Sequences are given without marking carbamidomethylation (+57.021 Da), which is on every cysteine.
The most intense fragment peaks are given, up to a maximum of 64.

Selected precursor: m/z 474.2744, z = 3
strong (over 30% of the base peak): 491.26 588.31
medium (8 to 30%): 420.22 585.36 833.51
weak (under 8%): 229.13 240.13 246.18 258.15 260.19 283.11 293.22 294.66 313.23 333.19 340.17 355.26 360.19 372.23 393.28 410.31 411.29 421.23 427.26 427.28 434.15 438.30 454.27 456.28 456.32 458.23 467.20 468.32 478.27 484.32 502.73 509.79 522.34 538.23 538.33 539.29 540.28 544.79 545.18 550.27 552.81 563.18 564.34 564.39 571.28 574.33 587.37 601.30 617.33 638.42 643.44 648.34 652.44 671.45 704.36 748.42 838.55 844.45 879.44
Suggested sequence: IKLTLTYPASTGR
Est. probability: 90%
Monoisotopic mass: 1419.8086 Da; Mass error: -5.1 ppm; Intensity explained: 51%; Bond coverage: 5 of 12; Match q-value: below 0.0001; Order taken from the database: I1-T4, L5-Y7, T11-R13
Annotated peaks: y6++ = 294.66, y3 = 333.19, y4 = 420.22, b4-H2O = 438.30, b4 = 456.32, y5 = 491.26, y6-NH3 = 571.28, y6 = 588.31, b6-H2O = 652.44, b7 = 833.51

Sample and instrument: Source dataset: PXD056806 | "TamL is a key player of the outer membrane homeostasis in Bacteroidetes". Species sampled: Flavobacterium johnsoniae. Recorded for this sample: medium: CYE medium. Enzymatic digestion was performed using trypsin. The data come from timsTOF Pro.